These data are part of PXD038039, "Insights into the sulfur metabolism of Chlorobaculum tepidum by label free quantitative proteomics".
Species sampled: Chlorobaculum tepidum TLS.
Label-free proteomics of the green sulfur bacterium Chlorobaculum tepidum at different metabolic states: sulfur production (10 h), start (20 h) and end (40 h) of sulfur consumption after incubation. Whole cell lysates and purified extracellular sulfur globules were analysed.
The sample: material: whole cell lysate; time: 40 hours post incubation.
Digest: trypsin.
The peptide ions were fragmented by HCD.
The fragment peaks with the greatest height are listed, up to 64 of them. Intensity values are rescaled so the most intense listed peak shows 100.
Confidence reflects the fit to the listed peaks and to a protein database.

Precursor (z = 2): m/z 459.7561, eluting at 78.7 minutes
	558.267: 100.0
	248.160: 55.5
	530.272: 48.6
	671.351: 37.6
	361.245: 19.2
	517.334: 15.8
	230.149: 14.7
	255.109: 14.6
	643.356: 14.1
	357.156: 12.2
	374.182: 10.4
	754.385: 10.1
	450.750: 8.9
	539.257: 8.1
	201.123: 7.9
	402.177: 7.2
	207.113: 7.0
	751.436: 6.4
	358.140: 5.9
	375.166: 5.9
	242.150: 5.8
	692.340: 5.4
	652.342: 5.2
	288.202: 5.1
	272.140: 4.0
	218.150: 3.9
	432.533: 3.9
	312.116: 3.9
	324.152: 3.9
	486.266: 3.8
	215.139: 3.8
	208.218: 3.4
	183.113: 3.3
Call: QGS[-18.0106]FGVLTK, less likely
Neutral mass: 917.498 Da
Marked peaks: 215.139 is int. LT, 230.149 is y2-H2O, 248.160 is y2, 255.109 is b3, 361.245 is y3, 374.182 is a4, 402.177 is b4, 450.750 is p-H2O++, 517.334 is y5, 530.272 is a6, 558.267 is b6, 643.356 is a7, 671.351 is b7, 754.385 is b8-H2O